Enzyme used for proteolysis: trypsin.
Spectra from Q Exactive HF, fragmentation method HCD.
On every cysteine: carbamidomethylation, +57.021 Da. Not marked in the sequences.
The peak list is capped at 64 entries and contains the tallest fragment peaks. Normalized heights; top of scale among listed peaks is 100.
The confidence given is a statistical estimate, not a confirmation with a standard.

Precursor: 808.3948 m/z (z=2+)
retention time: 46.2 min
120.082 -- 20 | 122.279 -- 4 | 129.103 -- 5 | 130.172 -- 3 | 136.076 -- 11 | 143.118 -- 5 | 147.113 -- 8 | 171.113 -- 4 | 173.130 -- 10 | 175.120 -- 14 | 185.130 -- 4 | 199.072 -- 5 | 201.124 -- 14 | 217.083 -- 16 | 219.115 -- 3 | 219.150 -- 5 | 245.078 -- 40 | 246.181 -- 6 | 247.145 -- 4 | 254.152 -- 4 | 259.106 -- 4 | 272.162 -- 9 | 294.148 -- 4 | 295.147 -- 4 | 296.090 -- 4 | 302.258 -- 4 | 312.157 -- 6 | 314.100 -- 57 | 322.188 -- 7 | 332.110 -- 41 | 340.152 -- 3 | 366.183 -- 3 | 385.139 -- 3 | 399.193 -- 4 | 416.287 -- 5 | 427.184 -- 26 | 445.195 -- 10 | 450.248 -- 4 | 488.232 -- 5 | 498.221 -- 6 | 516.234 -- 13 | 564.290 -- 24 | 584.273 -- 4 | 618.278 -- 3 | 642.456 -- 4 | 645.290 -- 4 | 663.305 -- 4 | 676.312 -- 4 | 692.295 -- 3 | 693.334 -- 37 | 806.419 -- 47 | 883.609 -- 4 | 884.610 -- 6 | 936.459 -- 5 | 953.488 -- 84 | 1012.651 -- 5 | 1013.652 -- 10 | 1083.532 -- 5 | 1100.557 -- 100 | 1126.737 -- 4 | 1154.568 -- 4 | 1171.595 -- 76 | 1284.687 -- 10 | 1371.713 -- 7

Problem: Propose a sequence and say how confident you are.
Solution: DESLAFFIENQFR (99%)

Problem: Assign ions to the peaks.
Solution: F immonium at 120.082, internal SL-CO at 173.130, y1 at 175.120, internal LA at 185.130, internal SL at 201.124, a2 at 217.083, internal AF at 219.115, b2 at 245.078, internal SLA-H2O at 254.152, internal SLA at 272.162, internal FF at 295.147, b3-H2O at 314.100, y2 at 322.188, b3 at 332.110, internal AFF at 366.183, b4-H2O at 427.184, b4 at 445.195, y3 at 450.248, b5-H2O at 498.221, b5 at 516.234, y4 at 564.290, b6-H2O at 645.290, b6 at 663.305, y5-NH3 at 676.312, y5 at 693.334, y6 at 806.419, y7-NH3 at 936.459, y7 at 953.488, y8-NH3 at 1083.532, y8 at 1100.557, y9-NH3 at 1154.568, y9 at 1171.595, y10 at 1284.687, y11 at 1371.713

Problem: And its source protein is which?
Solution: Transferrin receptor protein 1 (TFRC, Q2V905), residues 168 to 180.

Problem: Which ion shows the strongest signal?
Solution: The signal at m/z 1100.557 is annotated y8: the last 8 residues (FFIENQFR), charge 1+.